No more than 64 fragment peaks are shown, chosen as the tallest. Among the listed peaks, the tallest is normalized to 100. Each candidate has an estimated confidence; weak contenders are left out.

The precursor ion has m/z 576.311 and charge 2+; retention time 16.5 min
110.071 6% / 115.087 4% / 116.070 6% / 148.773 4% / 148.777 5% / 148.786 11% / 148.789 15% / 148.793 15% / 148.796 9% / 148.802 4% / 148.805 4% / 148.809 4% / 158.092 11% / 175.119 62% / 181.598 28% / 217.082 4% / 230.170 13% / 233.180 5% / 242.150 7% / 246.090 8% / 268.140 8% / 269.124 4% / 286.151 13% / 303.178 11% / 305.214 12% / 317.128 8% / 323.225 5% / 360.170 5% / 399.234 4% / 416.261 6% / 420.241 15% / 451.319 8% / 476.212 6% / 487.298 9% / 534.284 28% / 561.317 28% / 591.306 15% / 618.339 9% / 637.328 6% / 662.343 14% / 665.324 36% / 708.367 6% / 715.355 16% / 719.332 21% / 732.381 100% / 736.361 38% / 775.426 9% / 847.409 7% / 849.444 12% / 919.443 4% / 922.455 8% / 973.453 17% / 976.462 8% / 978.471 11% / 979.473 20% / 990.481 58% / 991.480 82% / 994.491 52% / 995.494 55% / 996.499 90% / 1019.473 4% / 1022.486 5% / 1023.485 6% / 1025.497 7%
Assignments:
ion	m/z
y1	175.12
y2	303.18
y3	416.26
y4	487.30
y5	618.34
y6	732.38
b1	420.24
b2	534.28
b3	665.32
b4	736.36
b5	849.44
y1-17	158.09
y2-17	286.15
y3-17	399.23
y6-17	715.36
b4-17	719.33
a3	637.33
a4	708.37
internal NMA	317.13
whole tag	305.21
Candidate sequences:
* (tmtpro)-DNMALQR	confident
Mods: a TMTpro tag on the N-terminus
Calculated monoisotopic mass: 1150.6089 Da
Cleavages seen: 6 of 6
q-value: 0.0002
Protein match: Stress-70 protein, mitochondrial (Hspa9, P38647)
Position in protein: 301-307
Neutral mass: 1150.607 Da

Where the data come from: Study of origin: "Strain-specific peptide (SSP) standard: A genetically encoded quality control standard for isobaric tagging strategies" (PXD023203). Taxon: Mus musculus. Recorded for this sample: material: liver; mixed channels: liver from 8 mouse strains (129S1/SvImJ, A/J, C57BL/6J, CAST/EiJ, NOD/ShiLtJ, NZO/HlLtJ, PWK/PhJ, WSB/EiJ). Enzyme: trypsin. Peptides were fragmented with HCD and the spectra were recorded on Orbitrap Eclipse.